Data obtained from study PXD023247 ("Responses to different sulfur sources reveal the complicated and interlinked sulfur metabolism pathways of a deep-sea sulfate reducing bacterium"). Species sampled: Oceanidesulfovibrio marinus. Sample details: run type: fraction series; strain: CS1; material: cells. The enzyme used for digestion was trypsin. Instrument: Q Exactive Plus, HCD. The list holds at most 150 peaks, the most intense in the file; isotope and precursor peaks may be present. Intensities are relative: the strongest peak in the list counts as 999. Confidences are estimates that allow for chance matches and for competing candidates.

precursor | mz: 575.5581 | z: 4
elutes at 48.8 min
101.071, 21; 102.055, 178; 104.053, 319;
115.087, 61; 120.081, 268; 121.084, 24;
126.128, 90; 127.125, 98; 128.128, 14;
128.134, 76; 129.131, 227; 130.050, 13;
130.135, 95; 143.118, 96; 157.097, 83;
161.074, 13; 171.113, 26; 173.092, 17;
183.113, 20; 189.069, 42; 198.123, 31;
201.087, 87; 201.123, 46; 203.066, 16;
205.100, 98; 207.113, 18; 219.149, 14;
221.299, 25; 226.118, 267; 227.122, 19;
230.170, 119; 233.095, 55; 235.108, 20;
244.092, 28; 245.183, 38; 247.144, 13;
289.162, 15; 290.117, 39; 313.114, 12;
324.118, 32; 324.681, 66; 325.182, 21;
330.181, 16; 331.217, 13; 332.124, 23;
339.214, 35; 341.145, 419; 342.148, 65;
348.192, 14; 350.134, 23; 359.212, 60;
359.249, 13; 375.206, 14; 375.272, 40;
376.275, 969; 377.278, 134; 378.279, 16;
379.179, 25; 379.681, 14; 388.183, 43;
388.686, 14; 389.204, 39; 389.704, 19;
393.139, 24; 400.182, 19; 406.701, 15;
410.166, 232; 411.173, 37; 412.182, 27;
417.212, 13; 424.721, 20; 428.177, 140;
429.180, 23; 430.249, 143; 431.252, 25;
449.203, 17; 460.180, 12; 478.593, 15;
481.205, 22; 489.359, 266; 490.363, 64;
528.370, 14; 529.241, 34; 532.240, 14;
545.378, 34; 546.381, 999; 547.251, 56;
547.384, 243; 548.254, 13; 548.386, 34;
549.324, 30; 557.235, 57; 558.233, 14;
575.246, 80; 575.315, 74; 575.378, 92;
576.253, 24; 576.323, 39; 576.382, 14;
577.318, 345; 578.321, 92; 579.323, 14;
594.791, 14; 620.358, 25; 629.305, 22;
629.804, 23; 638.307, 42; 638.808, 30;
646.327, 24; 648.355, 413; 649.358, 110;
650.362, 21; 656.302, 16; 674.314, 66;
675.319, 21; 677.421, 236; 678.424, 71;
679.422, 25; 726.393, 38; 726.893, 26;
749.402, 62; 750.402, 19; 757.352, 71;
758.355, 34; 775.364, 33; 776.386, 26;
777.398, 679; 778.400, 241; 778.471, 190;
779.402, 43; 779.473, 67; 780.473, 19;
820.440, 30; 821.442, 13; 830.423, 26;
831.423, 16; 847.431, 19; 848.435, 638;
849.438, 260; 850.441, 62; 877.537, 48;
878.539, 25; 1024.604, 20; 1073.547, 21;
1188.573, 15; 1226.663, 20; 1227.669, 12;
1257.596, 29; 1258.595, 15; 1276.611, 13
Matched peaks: 376.28 (y1 +K(+229.16)), 489.36 (y2 +I), 245.18 (y2²⁺), 546.38 (y3 +G), 677.42 (y4 +M), 339.21 (y4²⁺), 778.47 (y5 +T), 877.54 (y6 +V), 1024.60 (y7 +F), 1226.66 (y9 +DS), 726.39 (y11²⁺ +PQ), 359.21 (b1 +(+229.16)-E), 430.25 (b2 +A), 577.32 (b3 +F), 648.36 (b4 +A), 777.40 (b5 +E), 848.44 (b6 +A), 1073.55 (b8 +PQ), 1188.57 (b9 +D), 359.25 (y1-NH3), 528.37 (y3-H2O), 830.42 (b6-H2O), 1257.60 (b10-H2O), 331.22 (a1), 549.32 (a3), 620.36 (a4), 749.40 (a5), 820.44 (a6), 143.12 (GI-CO internal), 161.07 (MG-CO internal), 171.11 (GI internal), 173.09 (AE-CO internal), 183.11 (VT-H2O internal), 189.07 (MG internal), 198.12 (PQ-CO internal), 201.09 (AE internal), 201.12 (VT internal), 203.07 (DS internal), 205.10 (TM-CO internal), 207.11 (SF-CO internal), 219.15 (FV-CO internal), 226.12 (PQ internal), 233.10 (TM internal), 235.11 (SF internal), 244.09 (QD internal), 247.14 (FV internal), 290.12 (TMG internal), 330.18 (FVT-H2O internal), 332.12 (DSF-H2O internal), 341.15 (PQD internal), 348.19 (FVT internal), 350.13 (DSF internal), 412.18 (APQD internal), 428.18 (PQDS internal), 449.20 (DSFV internal), 575.25 (PQDSF internal), 674.31 (PQDSFV internal), 101.07 (immonium Q), 102.06 (immonium E), 104.05 (immonium M), 120.08 (immonium F), 230.17 (cleaved tag), 126.13 (tag reporter), 127.13 (tag reporter), 128.13 (tag reporter), 128.13 (tag reporter), 129.13 (tag reporter), 130.14 (tag reporter), 121.08 (immonium F isotope), 227.12 (PQ internal isotope), 342.15 (PQD internal isotope), 377.28 (y1 isotope), 378.28 (y1 2nd isotope), 429.18 (PQDS internal isotope), 431.25 (b2 isotope), 490.36 (y2 isotope), 547.38 (y3 isotope), 548.39 (y3 2nd isotope), 576.25 (PQDSF internal isotope), 578.32 (b3 isotope), 579.32 (b3 2nd isotope), 649.36 (b4 isotope), 650.36 (b4 2nd isotope), 675.32 (PQDSFV internal isotope), 678.42 (y4 isotope), 679.42 (y4 2nd isotope), 726.89 (y11²⁺ isotope), 750.40 (a5 isotope), 778.40 (b5 isotope), 779.40 (b5 2nd isotope), 779.47 (y5 isotope), 780.47 (y5 2nd isotope), 821.44 (a6 isotope), 831.42 (b6-H2O isotope), 849.44 (b6 isotope), 850.44 (b6 2nd isotope), 878.54 (y6 isotope), 1227.67 (y9 isotope), 1258.60 (b10-H2O isotope)
Candidate: (+229.16)-EAFAEAPQDSFVTMGIK(+229.16) (confidence 0.99)
PTMs: a TMT 6/10/11-plex tag on the N-terminus and a TMT 6/10/11-plex tag on K17
Calculated monoisotopic mass: 2298.1972 Da
Error: +2.7 ppm
Explained intensity: 86%
Protein: DUF4198 domain-containing protein (DQK91_18590, A0A6P1ZCS2)
Position in protein: 208-224
Organism: Oceanidesulfovibrio marinus
Stretches of unproven order: P7-Q8